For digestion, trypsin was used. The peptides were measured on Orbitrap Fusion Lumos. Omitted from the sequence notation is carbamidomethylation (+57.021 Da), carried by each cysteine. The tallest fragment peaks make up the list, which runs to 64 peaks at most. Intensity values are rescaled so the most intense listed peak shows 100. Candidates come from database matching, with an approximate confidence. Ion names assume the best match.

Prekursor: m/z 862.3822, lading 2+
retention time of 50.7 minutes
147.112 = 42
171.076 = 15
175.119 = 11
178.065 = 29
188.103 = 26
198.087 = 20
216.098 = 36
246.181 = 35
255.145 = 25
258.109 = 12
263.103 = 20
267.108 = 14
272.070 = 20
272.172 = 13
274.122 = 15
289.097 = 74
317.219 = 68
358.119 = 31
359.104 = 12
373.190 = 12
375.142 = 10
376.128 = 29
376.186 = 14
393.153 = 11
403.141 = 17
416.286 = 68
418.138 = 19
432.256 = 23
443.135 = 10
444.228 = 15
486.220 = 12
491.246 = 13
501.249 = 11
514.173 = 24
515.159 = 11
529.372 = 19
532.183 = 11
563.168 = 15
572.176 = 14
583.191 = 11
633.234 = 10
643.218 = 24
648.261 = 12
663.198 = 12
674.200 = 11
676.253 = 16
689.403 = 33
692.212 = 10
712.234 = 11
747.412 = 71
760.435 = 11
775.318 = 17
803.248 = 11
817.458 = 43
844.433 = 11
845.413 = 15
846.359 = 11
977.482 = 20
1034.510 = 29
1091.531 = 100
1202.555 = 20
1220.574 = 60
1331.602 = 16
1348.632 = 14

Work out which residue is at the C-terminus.
Lysine, K.

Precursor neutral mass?
Neutral mass = 2 × (m/z − 1.00728) = 1722.750 Da.

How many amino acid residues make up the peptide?
16 residues long.

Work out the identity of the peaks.
147.112,y1
246.181,y2
317.219,y3
416.286,y4
529.372,y5
689.403,y6
760.435,y7
817.458,y8
977.482,y9
1034.510,y10
1091.531,y11
1220.574,y12
1348.632,y13
216.098,b2
376.128,b3
633.234,b5
1202.555,y12-H2O
1331.602,y13-NH3
198.087,b2-H2O
358.119,b3-H2O
359.104,b3-NH3
188.103,a2
258.109,int. QE
274.122,int. CI
289.097,int. CQ
373.190,int. CIV
418.138,int. CQE
444.228,int. ACIV

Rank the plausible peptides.
  NTCQEGGCGACIVAVK (secure, 99%)

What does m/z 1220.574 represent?
m/z 1220.574: y12, the last 12 residues (EGGCGACIVAVK), charge 1+.

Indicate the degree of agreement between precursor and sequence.
The calculated m/z is 862.3817, so the error is +0.6 ppm.

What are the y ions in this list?
y1, y2, y3, y4, y5, y6, y7, y8, y9, y10, y11, y12 and y13.